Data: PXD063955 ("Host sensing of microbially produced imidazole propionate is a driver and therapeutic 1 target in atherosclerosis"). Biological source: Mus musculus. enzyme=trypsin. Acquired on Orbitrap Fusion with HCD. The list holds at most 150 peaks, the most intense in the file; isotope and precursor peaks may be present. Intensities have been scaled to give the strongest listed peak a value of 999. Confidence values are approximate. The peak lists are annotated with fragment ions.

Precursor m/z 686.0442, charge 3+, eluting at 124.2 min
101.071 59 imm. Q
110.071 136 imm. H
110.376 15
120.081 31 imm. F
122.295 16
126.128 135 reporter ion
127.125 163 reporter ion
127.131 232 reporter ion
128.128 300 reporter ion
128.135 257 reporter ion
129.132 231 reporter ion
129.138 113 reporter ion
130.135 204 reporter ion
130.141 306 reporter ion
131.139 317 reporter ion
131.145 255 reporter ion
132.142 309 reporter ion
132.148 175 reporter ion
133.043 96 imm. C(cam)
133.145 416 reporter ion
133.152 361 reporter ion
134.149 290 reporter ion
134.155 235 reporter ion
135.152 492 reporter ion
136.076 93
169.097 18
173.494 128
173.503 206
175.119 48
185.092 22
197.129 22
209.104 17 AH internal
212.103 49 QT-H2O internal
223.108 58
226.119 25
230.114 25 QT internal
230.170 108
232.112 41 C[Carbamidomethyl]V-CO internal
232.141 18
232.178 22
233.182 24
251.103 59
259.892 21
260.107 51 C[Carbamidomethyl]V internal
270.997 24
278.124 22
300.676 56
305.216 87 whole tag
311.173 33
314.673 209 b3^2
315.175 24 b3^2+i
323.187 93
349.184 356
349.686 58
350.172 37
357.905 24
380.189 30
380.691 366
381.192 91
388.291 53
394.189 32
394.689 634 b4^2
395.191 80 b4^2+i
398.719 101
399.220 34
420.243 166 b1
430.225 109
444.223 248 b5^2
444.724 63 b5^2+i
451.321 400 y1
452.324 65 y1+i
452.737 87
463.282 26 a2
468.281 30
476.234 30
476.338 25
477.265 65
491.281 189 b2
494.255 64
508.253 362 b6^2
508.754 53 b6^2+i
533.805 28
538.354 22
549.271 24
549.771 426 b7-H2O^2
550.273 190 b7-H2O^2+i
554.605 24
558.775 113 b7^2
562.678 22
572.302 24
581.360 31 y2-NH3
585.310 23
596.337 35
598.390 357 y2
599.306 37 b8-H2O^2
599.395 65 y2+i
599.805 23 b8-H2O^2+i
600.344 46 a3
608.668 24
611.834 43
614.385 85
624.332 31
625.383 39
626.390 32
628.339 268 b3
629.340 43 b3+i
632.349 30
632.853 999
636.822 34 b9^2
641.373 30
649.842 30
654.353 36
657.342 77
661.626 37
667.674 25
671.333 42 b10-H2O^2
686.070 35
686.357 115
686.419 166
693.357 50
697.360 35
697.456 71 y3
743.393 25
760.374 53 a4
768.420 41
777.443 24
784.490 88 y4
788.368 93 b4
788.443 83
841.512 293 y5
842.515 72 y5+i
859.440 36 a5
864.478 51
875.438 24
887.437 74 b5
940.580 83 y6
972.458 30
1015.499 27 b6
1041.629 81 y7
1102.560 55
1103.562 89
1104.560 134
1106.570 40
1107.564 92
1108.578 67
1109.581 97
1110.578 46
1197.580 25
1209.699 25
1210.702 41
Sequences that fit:
* [TMTpro]-DAHC[Carbamidomethyl]VQTVGSVFK[TMTpro] (99%)
Molecular formula: C78[13C]14H148N20[15N]4O26S | Theoretical neutral mass: 2055.1068 Da | Matched intensity: 64% | Cleavages seen: 12 of 12 | Species: Mus musculus